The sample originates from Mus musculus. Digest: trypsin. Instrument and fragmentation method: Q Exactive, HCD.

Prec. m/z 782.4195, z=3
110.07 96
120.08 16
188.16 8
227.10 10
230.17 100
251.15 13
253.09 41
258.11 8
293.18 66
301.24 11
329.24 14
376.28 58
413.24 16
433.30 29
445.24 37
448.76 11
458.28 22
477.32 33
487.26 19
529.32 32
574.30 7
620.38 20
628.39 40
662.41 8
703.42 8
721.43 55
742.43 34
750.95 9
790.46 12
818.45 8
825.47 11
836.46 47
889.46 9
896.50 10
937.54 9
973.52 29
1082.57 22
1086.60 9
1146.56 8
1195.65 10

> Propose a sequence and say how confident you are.
[TMT6plex]-VEAVNM[Oxidation]AEGIIHDTE[Methyl]TK[TMT6plex]
Probability correct: 90%

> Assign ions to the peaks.
* 110.07 = immonium H
* 230.17 = whole tag
* 251.15 = int IH
* 253.09 = int HD
* 258.11 = int AEG
* 301.24 = a1
* 329.24 = b1
* 376.28 = y1
* 413.24 = int EGII
* 458.28 = b2
* 477.32 = y2
* 487.26 = y6 2+
* 529.32 = b3
* 620.38 = y3
* 628.39 = b4
* 703.42 = y4-H2O
* 721.43 = y4
* 742.43 = b5
* 818.45 = y5-H2O
* 825.47 = b6-CH4SO
* 836.46 = y5
* 889.46 = b6
* 896.50 = b7-CH4SO
* 973.52 = y6
* 1082.57 = b9-CH4SO
* 1086.60 = y7
* 1146.56 = b9
* 1195.65 = b10-CH4SO

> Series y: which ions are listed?
y1, y2, y3, y4, y5, y6 and y7.